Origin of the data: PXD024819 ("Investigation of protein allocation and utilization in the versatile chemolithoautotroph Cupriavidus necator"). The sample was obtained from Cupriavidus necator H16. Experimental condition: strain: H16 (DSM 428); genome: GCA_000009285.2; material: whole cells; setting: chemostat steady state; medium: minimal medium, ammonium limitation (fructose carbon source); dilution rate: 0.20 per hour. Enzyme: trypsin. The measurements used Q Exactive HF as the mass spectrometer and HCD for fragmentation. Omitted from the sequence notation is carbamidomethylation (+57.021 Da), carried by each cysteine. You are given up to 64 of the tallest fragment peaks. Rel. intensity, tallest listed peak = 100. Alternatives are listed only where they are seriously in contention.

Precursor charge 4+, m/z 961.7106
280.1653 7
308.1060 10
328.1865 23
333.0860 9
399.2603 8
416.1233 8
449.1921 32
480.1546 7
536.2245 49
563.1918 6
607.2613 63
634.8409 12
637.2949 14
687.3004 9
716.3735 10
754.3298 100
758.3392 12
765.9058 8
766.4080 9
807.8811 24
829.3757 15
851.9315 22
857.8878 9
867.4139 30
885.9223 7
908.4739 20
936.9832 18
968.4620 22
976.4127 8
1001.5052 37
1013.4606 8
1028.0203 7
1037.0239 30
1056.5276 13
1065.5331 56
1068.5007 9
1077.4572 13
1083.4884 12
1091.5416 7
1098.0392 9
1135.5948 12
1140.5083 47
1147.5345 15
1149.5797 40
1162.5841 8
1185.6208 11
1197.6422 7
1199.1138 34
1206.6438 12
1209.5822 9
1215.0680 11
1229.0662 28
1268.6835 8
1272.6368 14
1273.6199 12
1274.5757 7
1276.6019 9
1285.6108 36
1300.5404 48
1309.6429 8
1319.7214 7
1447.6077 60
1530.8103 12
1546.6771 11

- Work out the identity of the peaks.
  - 449.1921: y4
- 536.2245: y5
- 607.2613: y6
- 754.3298: y7
- 867.4139: y8
- 968.4620: y9
- 1083.4884: y10
- 1140.5083: y11
- 1300.5404: y12
- 1447.6077: y13
- 1546.6771: y14
- 857.8878: y16^2
- 328.1865: b3
- 1197.6422: b12
- 1268.6835: b13
- 634.8409: b13^2
- 716.3735: b14^2
- 1530.8103: b15
- 765.9058: b15^2
- 851.9315: b17^2
- 908.4739: b18^2
- 936.9832: b19^2
- 1001.5052: b20^2
- 1037.0239: b21^2
- 1065.5331: b22^2
- 1149.5797: b24^2
- 1199.1138: b25^2
- 1272.6368: b26^2
- 1028.0203: b21-H2O^2
- 1056.5276: b22-H2O^2
- 308.1060: int FC
- 333.0860: int CGD
- 480.1546: int FCGD
- 766.4080: b15^2 iso1

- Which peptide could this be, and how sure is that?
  {"VLDVPGHTAGHIAYVGDLGEAGPAVFCGDTLFASGCGR": "secure"}

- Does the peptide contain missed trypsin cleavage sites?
  Missed cleavages: none.

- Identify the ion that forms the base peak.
  Peak at m/z 754.3298, assigned y7: the last 7 residues (FASGCGR), charge 1+.

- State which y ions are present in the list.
  y4, y5, y6, y7, y8, y9, y10, y11, y12, y13, y14 and y16.